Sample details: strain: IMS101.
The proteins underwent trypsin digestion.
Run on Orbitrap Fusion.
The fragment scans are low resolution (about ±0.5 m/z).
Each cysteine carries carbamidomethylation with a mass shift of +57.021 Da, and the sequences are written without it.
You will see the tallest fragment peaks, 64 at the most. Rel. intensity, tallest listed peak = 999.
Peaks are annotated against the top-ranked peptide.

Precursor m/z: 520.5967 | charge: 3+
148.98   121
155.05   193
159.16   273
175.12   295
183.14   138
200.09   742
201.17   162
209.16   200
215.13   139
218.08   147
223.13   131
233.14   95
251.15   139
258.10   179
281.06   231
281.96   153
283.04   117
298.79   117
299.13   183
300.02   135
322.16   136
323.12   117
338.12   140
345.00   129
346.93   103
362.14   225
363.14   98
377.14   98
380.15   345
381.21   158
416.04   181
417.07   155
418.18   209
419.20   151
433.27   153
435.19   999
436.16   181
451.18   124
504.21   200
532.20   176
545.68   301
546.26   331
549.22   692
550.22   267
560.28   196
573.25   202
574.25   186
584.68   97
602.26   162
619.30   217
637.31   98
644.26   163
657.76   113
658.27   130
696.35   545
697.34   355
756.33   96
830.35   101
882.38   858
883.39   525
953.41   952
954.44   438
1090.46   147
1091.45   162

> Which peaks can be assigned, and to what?
m/z 175.12: y1
m/z 338.12: y2
m/z 435.19: y3
m/z 218.08: y3++
m/z 549.22: y4
m/z 696.35: y5
m/z 882.38: y6
m/z 953.41: y7
m/z 1090.46: y8
m/z 546.26: y8++
m/z 602.26: y9++
m/z 418.18: y3-NH3
m/z 532.20: y4-NH3
m/z 200.09: a2
m/z 159.16: Imm-W
m/z 436.16: y3 isotope
m/z 550.22: y4 isotope
m/z 883.39: y6 isotope
m/z 954.44: y7 isotope

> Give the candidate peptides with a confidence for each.
NIELHAWFNPYR [confident]